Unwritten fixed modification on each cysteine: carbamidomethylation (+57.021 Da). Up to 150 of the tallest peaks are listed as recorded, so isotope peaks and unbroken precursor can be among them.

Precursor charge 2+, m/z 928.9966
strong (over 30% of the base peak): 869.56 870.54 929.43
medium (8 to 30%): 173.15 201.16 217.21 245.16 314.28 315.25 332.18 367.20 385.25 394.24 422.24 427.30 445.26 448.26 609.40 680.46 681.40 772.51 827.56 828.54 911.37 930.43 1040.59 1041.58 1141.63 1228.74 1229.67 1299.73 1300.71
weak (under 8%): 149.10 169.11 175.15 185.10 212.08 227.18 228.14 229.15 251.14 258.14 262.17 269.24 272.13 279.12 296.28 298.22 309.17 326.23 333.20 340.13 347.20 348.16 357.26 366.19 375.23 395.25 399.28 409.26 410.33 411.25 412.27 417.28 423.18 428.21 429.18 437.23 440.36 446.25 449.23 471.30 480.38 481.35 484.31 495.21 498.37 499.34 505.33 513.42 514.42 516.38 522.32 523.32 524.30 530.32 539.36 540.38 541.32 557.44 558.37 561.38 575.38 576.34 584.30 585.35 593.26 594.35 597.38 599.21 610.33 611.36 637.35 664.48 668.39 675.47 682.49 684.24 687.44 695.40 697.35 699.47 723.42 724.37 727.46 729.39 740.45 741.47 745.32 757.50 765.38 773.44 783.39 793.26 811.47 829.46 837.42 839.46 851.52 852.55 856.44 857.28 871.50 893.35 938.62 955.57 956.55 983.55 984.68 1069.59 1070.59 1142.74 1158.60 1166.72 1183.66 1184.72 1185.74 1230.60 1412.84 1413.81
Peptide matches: {"LMSLLASTGNPPNITAEK": "firm, 99%"}
Chemical formula: C80H137N21O27S | Monoisotopic mass: 1855.9713 Da | Error: +3.9 ppm | Taxon: Trypanosoma brucei | Precursor neutral mass: 1855.979 Da
Peak annotations:
mz,ion
217.21,a2+
227.18,b2-H2O+
245.16,b2+
314.28,b3-H2O+
332.18,b3+
347.20,y3+
417.28,a4+
427.30,b4-H2O+
428.21,b4-H2O+ isotope
445.26,b4+
448.26,y4+
449.23,y4+ isotope
530.32,a5+
540.38,b5-H2O+
561.38,y5+
675.47,y6+
772.51,y7+
851.52,y8-H2O+
852.55,y8-NH3+
856.44,b9-H2O+
869.56,y8+
870.54,y8+ isotope
983.55,y9+
984.68,y9+ isotope
1040.59,y10+
1041.58,y10+ isotope
1141.63,y11+
1142.74,y11+ isotope
1228.74,y12+
1229.67,y12+ isotope
1299.73,y13+
1300.71,y13+ isotope
1412.84,y14+
1413.81,y14+ isotope

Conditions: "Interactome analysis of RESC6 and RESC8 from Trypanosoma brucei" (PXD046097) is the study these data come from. The origin of the sample is Trypanosoma brucei. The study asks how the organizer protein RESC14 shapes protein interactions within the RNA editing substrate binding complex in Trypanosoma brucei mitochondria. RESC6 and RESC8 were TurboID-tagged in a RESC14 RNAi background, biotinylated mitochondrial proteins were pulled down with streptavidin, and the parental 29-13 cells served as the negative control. Conditions of this sample: strain: procyclic form 29-13; material: mitochondrial extract; extract: streptavidin pulldown of biotinylated proteins; genotype: RESC8-TurboID, RESC14 RNAi. Protein cleavage by trypsin. Instrument: Orbitrap Fusion Lumos (fragmentation by HCD). Fragment tolerance: 0.5 m/z.